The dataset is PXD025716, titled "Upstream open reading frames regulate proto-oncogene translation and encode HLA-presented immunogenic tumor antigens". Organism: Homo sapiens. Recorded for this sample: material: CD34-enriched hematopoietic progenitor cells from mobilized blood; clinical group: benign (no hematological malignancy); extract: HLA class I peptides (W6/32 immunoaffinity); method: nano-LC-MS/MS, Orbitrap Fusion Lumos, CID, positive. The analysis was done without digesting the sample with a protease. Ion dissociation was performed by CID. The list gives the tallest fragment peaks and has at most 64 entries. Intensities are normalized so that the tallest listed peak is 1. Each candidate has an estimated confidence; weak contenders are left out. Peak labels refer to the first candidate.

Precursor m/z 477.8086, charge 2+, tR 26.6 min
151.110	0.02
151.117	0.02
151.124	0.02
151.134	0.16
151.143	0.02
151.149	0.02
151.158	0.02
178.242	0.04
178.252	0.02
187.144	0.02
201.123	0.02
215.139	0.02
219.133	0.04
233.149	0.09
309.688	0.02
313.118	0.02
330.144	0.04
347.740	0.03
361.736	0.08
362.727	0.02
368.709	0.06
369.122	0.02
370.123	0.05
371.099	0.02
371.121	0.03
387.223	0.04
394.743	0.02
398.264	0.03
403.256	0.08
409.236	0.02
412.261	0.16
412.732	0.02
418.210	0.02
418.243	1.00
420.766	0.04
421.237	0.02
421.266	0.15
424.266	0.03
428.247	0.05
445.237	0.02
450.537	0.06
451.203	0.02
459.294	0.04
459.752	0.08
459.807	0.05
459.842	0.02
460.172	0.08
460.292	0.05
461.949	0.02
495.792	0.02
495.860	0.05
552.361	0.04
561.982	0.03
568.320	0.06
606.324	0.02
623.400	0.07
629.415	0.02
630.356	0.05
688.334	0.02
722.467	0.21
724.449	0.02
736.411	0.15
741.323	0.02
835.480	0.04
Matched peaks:
233.149	y(2)
403.256	y(4)
424.266	b(4)
552.361	b(5)
623.400	b(6)
722.467	b(7)
361.736	b(7)(2+)
412.261	b(8)(2+)
215.139	y(2)-H2O
Sequence: GPLRKAVTL
Probability: 0.99
Competing matches: none
Modifications: none; Formula: C43H79N13O11; Theoretical neutral mass: 953.6022 Da; Error: +0.5 ppm; Intensity explained: 20%; Backbone bonds with an ion: 5 of 8; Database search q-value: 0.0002; Protein: Interferon-induced protein with tetratricopeptide repeats 5 (IFIT5, Q13325); Position in protein: 202-210; Neutral mass: 953.603 Da